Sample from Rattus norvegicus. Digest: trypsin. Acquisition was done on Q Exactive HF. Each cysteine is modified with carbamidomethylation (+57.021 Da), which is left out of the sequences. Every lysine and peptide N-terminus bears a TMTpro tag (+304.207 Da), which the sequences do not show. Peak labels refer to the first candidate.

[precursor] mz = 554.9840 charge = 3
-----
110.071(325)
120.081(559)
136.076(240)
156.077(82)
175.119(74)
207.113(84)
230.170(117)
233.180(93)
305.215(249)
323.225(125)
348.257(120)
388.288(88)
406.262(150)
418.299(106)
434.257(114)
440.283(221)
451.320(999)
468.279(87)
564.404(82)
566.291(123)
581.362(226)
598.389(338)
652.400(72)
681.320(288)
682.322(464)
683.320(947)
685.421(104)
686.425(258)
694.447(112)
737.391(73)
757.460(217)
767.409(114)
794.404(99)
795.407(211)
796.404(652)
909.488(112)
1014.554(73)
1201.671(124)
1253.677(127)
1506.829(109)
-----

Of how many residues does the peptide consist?
9 residues.

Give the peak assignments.
  451.320 y1
  598.389 y2
  685.421 y3
  406.262 b1
  566.291 b2
  681.320 b3
  794.404 b4
  581.362 y2-NH3
  120.081 imm(F)
  305.215 whole tag

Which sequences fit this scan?
TCDILASFK
Assignment confidence: 99%

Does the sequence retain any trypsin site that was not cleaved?
None were missed.